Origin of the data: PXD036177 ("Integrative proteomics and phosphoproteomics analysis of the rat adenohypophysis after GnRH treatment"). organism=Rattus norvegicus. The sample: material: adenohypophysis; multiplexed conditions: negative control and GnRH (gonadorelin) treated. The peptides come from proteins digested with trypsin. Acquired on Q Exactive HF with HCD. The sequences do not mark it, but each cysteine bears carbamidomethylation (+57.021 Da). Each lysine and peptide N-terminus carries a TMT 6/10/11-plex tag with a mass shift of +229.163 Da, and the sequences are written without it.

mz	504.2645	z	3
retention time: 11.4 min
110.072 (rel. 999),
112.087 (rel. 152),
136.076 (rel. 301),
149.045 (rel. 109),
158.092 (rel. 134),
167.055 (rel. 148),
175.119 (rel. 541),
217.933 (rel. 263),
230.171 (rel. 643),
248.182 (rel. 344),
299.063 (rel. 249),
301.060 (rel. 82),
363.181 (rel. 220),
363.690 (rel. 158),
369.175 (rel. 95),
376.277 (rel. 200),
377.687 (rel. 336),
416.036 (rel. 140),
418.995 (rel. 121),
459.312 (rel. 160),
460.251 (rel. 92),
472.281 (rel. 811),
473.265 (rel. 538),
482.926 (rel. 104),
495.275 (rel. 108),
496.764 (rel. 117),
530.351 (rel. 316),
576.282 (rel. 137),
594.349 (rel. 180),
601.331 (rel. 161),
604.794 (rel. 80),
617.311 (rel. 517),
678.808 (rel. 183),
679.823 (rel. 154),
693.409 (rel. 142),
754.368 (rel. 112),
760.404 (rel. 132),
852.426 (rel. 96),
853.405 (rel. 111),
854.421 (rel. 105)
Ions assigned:
  110.072 immonium H
  230.171 cleaved tag
  617.311 b4
  377.687 b5(2+)
  530.351 y3-64
  136.076 immonium Y
  376.277 y1
  594.349 y3
  459.312 y2-64
  693.409 y4-64
  754.368 b5
  369.175 b5-17(2+)
Suggested sequence: ESGNHYAM(+15.99)K
Confidence in the match: very likely, 95%
Formula: C59[13C]8H105N15[15N]2O20S | Mass error: +4.3 ppm | Bond coverage: 4 of 8 | From protein: cAMP-dependent protein kinase catalytic subunit alpha (Prkaca, P27791) | Residues: 65-73 | Precursor neutral mass: 1509.772 Da | Order not shown by the fragments: E1-N4, A7-M8